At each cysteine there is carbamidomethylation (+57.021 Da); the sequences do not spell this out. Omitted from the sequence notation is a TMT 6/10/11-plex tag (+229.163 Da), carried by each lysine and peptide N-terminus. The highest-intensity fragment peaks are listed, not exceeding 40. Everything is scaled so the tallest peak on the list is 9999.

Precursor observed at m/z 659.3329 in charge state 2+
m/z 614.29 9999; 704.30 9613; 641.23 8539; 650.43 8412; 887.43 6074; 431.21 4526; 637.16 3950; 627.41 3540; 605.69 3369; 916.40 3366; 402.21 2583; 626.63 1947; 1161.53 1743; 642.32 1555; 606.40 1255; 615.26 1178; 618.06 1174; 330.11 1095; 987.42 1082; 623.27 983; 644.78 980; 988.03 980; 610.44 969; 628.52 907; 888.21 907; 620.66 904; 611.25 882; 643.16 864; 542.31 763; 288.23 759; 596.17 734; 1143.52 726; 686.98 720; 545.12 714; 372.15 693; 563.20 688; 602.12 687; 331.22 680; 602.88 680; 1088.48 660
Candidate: TAPDTGDQQR (prob. 99%)
Modified residues: only the fixed ones; Molecular formula: C50[13C]4H89N16[15N]O21; Bond coverage: 5 of 9; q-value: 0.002; Neutral mass: 1316.651 Da; Peptide ends: one end was not made by the enzyme; Order not fixed by the main ion series: P3-D4, T5-D7
Fragment assignments:
m/z 614.29 9999 b4; 704.30 9613 y6; 641.23 8539 unknown; 650.43 8412 parent-18^2; 887.43 6074 b7; 431.21 4526 y3; 637.16 3950 unknown; 627.41 3540 unknown; 605.69 3369 unknown; 916.40 3366 y8; 402.21 2583 b2; 626.63 1947 unknown; 1161.53 1743 unknown; 642.32 1555 unknown; 606.40 1255 unknown; 615.26 1178 b4+i; 618.06 1174 unknown; 330.11 1095 unknown; 987.42 1082 y9; 623.27 983 unknown; 644.78 980 unknown; 988.03 980 unknown; 610.44 969 unknown; 628.52 907 unknown; 888.21 907 unknown; 620.66 904 unknown; 611.25 882 unknown; 643.16 864 unknown; 542.31 763 unknown; 288.23 759 unknown; 596.17 734 b4-18; 1143.52 726 b9; 686.98 720 unknown; 545.12 714 unknown; 372.15 693 unknown; 563.20 688 unknown; 602.12 687 unknown; 331.22 680 b1; 602.88 680 unknown; 1088.48 660 unknown

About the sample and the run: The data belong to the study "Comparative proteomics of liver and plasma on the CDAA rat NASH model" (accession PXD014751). Material from Rattus norvegicus was analysed. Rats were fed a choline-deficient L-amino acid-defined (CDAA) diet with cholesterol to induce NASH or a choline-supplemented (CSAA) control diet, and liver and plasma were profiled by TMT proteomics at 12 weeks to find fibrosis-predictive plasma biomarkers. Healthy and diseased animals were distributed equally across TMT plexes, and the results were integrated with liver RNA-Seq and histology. Sample details: strain: Han Wistar (RjHan:WI); time: 12 weeks on diet; diet: CDAA and CSAA animals mixed in one TMT plex. The digesting enzyme was trypsin. Measured on Orbitrap Fusion Lumos (CID). Expect fragment mass errors of up to 0.5 m/z.